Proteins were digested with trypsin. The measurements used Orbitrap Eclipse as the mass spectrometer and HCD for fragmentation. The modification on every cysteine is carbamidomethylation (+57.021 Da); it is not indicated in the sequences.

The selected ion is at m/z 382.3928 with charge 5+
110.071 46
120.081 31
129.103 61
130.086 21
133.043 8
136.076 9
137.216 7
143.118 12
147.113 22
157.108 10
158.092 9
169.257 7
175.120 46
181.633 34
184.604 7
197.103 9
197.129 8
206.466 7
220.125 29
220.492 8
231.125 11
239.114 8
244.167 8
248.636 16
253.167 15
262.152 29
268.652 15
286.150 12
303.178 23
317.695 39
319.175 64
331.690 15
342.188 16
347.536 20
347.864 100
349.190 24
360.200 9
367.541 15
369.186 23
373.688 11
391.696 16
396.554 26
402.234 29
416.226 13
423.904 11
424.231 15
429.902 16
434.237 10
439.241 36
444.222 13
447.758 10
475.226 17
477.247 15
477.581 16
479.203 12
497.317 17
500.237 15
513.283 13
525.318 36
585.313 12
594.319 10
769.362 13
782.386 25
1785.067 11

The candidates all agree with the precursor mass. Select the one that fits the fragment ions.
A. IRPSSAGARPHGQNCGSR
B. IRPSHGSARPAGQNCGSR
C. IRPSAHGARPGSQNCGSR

IRPSAHGARPGSQNCGSR, choice C. Series b and y, matched ions: 8 for A, 8 for B and 12 for C.

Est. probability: 99%
Peak identities: [(110.071, "immonium H"), (133.043, "immonium C(cam)"), (157.108, "y1-H2O"), (158.092, "y1-NH3"), (175.120, "y1"), (253.167, "b2-NH3"), (262.152, "y2"), (319.175, "y3"), (331.690, "b6 2+"), (360.200, "b7 2+"), (367.541, "b11 3+"), (396.554, "b12 3+"), (439.241, "b13 3+"), (477.247, "b14 3+"), (477.581, "b14 3+ M+1"), (479.203, "y4"), (497.317, "a5"), (513.283, "b10-H2O 2+"), (525.318, "b5"), (585.313, "b12-H2O 2+"), (594.319, "b12 2+")]